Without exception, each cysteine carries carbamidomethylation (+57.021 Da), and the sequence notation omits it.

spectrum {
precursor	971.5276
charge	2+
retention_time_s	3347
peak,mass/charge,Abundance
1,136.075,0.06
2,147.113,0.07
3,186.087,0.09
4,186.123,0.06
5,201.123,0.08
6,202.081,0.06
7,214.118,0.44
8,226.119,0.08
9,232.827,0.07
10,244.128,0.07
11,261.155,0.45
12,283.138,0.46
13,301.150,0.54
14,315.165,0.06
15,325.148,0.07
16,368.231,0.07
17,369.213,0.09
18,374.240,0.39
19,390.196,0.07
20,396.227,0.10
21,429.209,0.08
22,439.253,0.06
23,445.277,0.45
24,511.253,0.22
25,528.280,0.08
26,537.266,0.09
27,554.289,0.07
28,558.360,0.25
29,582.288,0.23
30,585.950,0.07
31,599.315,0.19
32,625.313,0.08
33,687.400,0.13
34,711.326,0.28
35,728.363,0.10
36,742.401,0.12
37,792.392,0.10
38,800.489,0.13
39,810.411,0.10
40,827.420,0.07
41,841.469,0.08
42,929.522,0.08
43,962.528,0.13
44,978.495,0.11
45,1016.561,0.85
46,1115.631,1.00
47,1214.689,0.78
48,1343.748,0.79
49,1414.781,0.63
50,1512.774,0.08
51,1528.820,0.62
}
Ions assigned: 147.113 -> y1; 186.087 -> internal-NA; 186.123 -> a2; 201.123 -> internal-SL; 202.081 -> internal-NS; 214.118 -> b2; 244.128 -> y2-NH3; 261.155 -> y2; 283.138 -> b3-H2O; 301.150 -> b3; 315.165 -> internal-NSL; 374.240 -> y3; 396.227 -> b4-H2O; 429.209 -> internal-NSLN; 445.277 -> y4; 511.253 -> b5-NH3; 528.280 -> b5; 558.360 -> y5; 582.288 -> b6-NH3; 599.315 -> b6; 687.400 -> y6; 711.326 -> b7-NH3; 728.363 -> b7; 800.489 -> y7; 810.411 -> b8-NH3; 827.420 -> b8; 929.522 -> y8; 962.528 -> precursor-H2O(2+); 1016.561 -> y9; 1115.631 -> y10; 1214.689 -> y11; 1343.748 -> y12; 1414.781 -> y13; 1528.820 -> y14
Possible peptides: {"VNSLNAEVVSELELAINK": 0.99}
Mods: none
Bonds covered: 16 of 17
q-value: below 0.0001
Protein: Trifunctional enzyme subunit alpha, mitochondrial (NEZAVI_LOCUS6048, A0A9P0H5L4)
Protein positions: 59-76
Species: Nezara viridula
Order not fixed by the main ion series: V1-N2

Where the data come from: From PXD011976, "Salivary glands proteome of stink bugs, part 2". Sample organism: Nezara viridula. Conditions of this sample: material: salivary glands; sex and stage: mature female; extract: soluble protein extract, trypsin digest. The protease here was trypsin. Data were collected on Q Exactive Plus.